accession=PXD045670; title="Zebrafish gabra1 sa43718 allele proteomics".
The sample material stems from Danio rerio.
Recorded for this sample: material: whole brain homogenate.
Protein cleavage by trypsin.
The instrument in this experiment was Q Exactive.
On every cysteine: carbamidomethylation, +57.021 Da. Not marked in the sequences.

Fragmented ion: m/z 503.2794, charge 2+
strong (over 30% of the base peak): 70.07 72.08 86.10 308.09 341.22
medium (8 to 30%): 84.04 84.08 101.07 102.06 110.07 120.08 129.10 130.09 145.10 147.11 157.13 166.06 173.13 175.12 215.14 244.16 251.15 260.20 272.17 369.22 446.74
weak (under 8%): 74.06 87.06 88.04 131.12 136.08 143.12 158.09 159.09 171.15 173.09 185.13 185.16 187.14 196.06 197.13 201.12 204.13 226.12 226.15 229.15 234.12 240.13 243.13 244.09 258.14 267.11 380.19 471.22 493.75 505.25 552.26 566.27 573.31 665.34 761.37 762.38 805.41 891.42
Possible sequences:
1. IHEWVPPK, 99%
Modified residues: none; Theoretical neutral mass: 1004.5444 Da; Mass error: -0.1 ppm; Cleavages seen: 7 of 7; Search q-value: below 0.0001; Protein's organism: Danio rerio
Fragment assignments: [(147.11, "y_1"), (244.16, "y_2"), (341.22, "y_3"), (446.74, "y_7++"), (251.15, "b_2"), (380.19, "b_3"), (566.27, "b_4"), (665.34, "b_5"), (129.10, "y_1-H2O"), (130.09, "y_1-NH3"), (226.15, "y_2-H2O"), (197.13, "int VP"), (267.11, "int HE"), (552.26, "int HEWV"), (70.07, "immonium P"), (72.08, "immonium V"), (84.04, "immonium E-H2O"), (84.08, "immonium K-NH3"), (86.10, "immonium L/I"), (102.06, "immonium E"), (110.07, "immonium H"), (159.09, "immonium W")]